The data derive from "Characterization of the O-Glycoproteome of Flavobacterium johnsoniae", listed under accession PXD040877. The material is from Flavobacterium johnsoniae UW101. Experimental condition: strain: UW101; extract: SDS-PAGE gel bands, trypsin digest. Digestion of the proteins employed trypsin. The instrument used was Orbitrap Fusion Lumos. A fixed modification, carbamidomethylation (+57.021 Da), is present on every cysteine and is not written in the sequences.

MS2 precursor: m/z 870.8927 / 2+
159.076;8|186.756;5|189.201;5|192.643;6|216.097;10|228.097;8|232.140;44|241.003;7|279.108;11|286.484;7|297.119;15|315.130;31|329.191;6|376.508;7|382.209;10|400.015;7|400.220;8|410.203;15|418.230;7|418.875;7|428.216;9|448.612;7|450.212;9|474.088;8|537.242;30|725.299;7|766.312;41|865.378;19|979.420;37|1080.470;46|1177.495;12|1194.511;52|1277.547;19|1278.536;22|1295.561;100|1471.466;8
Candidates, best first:
* GTSSITNTNVNDSW[Dioxidation]GR - strong
PTMs: dioxidation on W14 | Formula: C69H109N23O30 | Error: -0.1 ppm | Matched intensity: 76% | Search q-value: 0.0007 | Source protein: Conserved repeat domain protein (Fjoh_2687, A5FGF2) | Residues: 512-527 | Neutral mass: 1739.771 Da | Order taken from the database: G1-T2, S3-I5, N11-D12, G15-R16
Interpreted peaks:
232.140	y2
450.212	y3
537.242	y4
766.312	y6
865.378	y7
979.420	y8
1080.470	y9
1194.511	y10
1295.561	y11
159.076	b2
1177.495	y10-NH3
1277.547	y11-H2O
1278.536	y11-NH3
228.097	b3-H2O
315.130	b4-H2O
428.216	b5-H2O
216.097	int. TN